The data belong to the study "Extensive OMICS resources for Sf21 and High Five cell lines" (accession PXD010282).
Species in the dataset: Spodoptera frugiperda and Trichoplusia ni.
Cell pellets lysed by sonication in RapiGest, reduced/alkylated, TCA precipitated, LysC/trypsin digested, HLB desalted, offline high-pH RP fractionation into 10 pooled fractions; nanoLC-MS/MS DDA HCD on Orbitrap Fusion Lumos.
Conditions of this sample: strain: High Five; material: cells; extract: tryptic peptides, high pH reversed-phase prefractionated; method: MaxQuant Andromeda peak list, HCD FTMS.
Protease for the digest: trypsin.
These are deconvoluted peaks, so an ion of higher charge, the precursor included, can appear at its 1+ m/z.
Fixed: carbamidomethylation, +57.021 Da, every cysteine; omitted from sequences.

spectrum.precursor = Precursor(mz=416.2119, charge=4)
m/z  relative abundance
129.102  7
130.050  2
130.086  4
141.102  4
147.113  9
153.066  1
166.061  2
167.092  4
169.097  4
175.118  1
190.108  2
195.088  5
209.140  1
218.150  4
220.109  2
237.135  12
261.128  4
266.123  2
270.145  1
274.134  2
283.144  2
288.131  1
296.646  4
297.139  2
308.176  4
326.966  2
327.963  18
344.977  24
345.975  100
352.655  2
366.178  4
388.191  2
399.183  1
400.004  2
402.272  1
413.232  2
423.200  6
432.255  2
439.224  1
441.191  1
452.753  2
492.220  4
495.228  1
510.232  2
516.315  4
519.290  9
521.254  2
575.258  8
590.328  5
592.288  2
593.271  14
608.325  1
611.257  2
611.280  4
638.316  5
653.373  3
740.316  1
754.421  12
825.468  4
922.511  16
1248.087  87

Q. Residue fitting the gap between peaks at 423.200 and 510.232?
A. They sit 87.032 apart, and that matches serine (S) (residue mass 87.032).

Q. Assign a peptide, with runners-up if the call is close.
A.
1. VHEGSTEPATHNALAK (almost certain)

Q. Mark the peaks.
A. [(129.102, "y1-H2O"), (130.086, "y1-NH3"), (147.113, "y1"), (209.140, "a2"), (218.150, "y2"), (237.135, "b2"), (270.145, "PAT internal"), (297.139, "b6-H2O^2"), (308.176, "y9^3"), (366.178, "b3"), (402.272, "y4"), (413.232, "y8^2"), (423.200, "b4"), (452.753, "y9-H2O^2"), (492.220, "b5-H2O"), (510.232, "b5"), (516.315, "y5"), (592.288, "PATHNA internal"), (593.271, "b6-H2O"), (611.280, "b6"), (653.373, "y6"), (740.316, "b7"), (754.421, "y7"), (922.511, "y9")]

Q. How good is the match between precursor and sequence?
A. Calculated m/z: 416.2115; error: +1.0 ppm.

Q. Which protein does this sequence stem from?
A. Clathrin heavy chain (LOC113493842, A0A7E5VH70, Trichoplusia ni), residues 873 to 888.

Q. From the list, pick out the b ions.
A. b2, b3, b4, b5, b6 and b7.

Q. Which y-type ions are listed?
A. y1, y2, y4, y5, y6, y7, y8 and y9.